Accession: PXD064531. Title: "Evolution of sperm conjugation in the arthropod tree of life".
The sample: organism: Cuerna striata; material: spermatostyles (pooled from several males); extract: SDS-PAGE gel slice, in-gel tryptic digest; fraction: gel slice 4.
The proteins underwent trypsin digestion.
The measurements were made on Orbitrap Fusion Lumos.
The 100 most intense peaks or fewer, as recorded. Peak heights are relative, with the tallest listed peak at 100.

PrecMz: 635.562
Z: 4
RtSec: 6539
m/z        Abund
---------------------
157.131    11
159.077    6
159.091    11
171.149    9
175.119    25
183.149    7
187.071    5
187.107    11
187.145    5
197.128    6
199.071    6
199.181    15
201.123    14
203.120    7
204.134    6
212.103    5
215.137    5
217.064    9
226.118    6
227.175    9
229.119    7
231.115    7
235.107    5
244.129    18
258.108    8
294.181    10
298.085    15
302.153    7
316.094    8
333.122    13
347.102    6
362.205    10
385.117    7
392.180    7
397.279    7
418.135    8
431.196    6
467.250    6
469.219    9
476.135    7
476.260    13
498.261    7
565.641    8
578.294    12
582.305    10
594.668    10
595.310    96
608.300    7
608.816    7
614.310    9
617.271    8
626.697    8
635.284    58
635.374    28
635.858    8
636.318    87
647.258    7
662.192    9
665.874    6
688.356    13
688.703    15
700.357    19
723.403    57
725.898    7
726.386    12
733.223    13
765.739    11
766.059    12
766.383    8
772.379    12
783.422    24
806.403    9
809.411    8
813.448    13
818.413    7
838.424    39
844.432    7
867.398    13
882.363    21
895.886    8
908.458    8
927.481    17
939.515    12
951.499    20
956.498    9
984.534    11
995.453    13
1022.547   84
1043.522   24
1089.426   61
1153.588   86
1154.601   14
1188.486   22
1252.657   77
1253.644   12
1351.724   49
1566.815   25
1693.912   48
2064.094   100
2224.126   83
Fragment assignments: 175.119 (y1 +R) | 498.261 (y3 +WH) | 595.310 (y4 +P) | 723.403 (y5 +K) | 362.205 (y5 2+) | 838.424 (y6 +D) | 951.499 (y7 +L) | 476.260 (y7 2+) | 1022.547 (y8 +A) | 1153.588 (y9 +M) | 1252.657 (y10 +V) | 1351.724 (y11 +V) | 725.898 (y12 2+ +V) | 783.422 (y13 2+ +D) | 1693.912 (y14 +K) | 939.515 (y16 2+ +AI) | 2064.094 (y18 +GE) | 688.703 (y18 3+) | 2224.126 (y19 +C(cam)) | 765.739 (y20 3+ +A) | 316.094 (b3 +C(pyrocam)TA) | 662.192 (b6 +C(cam)GE) | 733.223 (b7 +A) | 1089.426 (b10 +IKD) | 1188.486 (b11 +V) | 467.250 (y7-H2O 2+) | 298.085 (b3-H2O) | 217.064 (a2) | 159.077 (GE-CO internal) | 187.071 (GE internal) | 201.123 (LD-CO internal) | 203.120 (VM-CO internal) | 229.119 (LD internal) | 231.115 (VM internal) | 244.129 (KD internal) | 258.108 (GEA internal) | 302.153 (VMA internal) | 333.122 (TAC(cam) internal) | 347.102 (C(cam)GE internal) | 418.135 (AC(cam)GE internal) | 431.196 (MALD internal) | 159.091 (imm(W)) | 1154.601 (y9 iso1)
Suggested sequence: C(pyrocam)TAC(cam)GEAIKDVVVMALDKPWHR - likely
Precursor neutral mass: 2538.219 Da